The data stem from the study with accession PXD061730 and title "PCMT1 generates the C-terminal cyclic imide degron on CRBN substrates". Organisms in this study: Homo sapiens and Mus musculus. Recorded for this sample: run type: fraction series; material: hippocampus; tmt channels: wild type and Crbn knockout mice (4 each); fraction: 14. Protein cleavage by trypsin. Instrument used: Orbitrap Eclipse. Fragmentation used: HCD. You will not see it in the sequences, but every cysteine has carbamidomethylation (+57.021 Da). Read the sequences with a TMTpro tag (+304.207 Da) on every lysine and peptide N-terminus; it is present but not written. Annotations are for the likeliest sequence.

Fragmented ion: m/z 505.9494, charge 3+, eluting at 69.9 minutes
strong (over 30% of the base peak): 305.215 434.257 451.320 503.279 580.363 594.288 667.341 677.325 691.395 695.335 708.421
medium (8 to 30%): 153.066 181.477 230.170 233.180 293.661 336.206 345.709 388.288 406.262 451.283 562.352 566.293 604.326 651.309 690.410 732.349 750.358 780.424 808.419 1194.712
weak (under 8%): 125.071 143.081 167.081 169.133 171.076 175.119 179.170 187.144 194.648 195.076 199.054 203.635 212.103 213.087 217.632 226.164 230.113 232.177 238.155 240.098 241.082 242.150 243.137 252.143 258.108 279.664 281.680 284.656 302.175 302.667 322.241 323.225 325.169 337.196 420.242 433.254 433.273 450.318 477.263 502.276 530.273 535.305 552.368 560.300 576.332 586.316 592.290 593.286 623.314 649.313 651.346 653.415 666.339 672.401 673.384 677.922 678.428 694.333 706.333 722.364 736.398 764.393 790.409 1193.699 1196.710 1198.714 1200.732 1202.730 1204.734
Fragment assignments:
m/z 434.257: b1
m/z 451.320: y1
m/z 695.335: b3
m/z 594.288: b2
m/z 677.325: b3-H2O
m/z 580.363: y2
m/z 305.215: intact tag
m/z 667.341: a3
m/z 691.395: y3-NH3
m/z 708.421: y3
m/z 566.293: a2
m/z 345.709: y3-H2O^2
m/z 406.262: a1
m/z 562.352: y2-H2O
m/z 690.410: y3-H2O
m/z 808.419: b4
m/z 780.424: a4
m/z 281.680: y2-H2O^2
m/z 258.108: internal QE
m/z 226.164: y1^2
m/z 230.113: internal QE-CO
m/z 790.409: b4-H2O
m/z 242.150: internal IQ
m/z 240.098: internal QE-H2O
Call: ECTIQEK (probable)
Chemical formula: C52[13C]14H112N12[15N]4O21S
Calculated mass: 1514.8260 Da
Mass error: +0.3 ppm
Share of listed intensity explained: 62%
Bond coverage: 6 of 6
Protein match: PHD finger-like domain-containing protein 5A (PHF5A, Q7RTV0)
Protein positions: 74-80
Observed mass: 1514.826 Da
Likely interfering peptide: DGDGTITTK (3+, m/z 505.95): b2 477.263, y2 552.368, b3 592.290, b4 649.313, y3 653.415, b5 750.358